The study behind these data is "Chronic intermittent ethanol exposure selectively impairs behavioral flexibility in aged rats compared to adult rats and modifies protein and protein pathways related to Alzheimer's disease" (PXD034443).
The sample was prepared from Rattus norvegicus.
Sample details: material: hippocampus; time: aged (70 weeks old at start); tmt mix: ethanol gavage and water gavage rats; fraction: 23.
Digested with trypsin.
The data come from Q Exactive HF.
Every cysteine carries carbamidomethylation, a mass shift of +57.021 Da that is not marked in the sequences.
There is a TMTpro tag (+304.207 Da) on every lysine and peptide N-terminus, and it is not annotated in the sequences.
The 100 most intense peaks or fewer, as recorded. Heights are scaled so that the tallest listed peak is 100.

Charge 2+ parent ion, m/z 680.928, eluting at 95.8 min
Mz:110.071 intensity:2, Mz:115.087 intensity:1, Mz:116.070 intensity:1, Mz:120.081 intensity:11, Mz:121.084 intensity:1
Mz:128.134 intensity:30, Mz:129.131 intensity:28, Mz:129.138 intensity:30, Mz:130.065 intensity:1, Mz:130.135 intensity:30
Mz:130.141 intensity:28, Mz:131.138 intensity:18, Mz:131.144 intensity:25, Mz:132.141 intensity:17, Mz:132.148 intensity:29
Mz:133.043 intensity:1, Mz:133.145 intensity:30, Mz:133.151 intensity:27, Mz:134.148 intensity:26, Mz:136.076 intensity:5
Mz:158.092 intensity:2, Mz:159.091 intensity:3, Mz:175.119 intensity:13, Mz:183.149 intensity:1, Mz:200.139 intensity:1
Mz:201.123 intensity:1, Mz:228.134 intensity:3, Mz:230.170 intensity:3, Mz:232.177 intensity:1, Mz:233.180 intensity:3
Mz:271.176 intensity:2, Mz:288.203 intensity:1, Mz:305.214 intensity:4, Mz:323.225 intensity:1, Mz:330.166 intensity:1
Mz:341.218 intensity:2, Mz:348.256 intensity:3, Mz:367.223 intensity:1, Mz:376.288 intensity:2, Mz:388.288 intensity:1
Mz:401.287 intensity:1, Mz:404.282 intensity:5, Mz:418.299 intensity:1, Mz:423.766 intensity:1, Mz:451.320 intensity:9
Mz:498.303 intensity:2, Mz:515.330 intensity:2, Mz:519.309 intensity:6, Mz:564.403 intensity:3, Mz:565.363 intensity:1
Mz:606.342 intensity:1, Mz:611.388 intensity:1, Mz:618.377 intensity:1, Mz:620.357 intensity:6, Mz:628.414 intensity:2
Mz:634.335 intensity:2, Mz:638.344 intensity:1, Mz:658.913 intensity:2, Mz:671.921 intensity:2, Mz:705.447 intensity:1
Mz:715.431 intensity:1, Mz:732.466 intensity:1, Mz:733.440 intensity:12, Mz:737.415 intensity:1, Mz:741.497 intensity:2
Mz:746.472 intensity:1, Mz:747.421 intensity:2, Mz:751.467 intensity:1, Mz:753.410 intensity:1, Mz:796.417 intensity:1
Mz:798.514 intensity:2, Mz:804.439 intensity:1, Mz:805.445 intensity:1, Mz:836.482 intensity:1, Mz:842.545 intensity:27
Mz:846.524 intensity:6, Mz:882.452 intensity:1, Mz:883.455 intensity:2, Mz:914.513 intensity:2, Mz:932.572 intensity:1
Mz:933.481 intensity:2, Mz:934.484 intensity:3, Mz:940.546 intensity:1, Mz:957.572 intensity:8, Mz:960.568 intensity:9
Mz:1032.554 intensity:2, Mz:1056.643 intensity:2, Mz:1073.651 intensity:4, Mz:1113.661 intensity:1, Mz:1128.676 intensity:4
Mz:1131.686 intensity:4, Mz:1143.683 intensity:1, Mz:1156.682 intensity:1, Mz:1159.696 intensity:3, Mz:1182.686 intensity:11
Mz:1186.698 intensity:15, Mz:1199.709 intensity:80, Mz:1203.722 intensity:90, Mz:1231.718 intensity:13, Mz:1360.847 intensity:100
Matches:
1. VDTILNLIR | high
Chemical formula: C55[13C]7H110N14[15N]2O17
Calculated mass: 1359.8410 Da
Intensity explained: 63%
Backbone bonds with an ion: 8 of 8
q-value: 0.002
Neutral mass: 1359.841 Da
Peak identities: 175.119: y1; 288.203: y2; 401.287: y3; 515.330: y4; 628.414: y5; 741.497: y6; 842.545: y7; 957.572: y8; 404.282: b1; 519.309: b2; 620.357: b3; 733.440: b4; 846.524: b5; 960.568: b6; 1073.651: b7; 158.092: y1-NH3; 271.176: y2-NH3; 498.303: y4-NH3; 611.388: y5-NH3; 940.546: y8-NH3; 715.431: b4-H2O; 376.288: a1; 705.447: a4; 932.572: a6; 671.921: precursor-H2O²⁺; 1360.847: precursor; 330.166: internal DTI; 341.218: internal ILN; 305.214: cleaved tag; 128.134: reporter; 129.131: reporter; 129.138: reporter; 130.135: reporter; 130.141: reporter; 131.138: reporter; 131.144: reporter; 132.141: reporter; 132.148: reporter; 133.145: reporter; 133.151: reporter; 134.148: reporter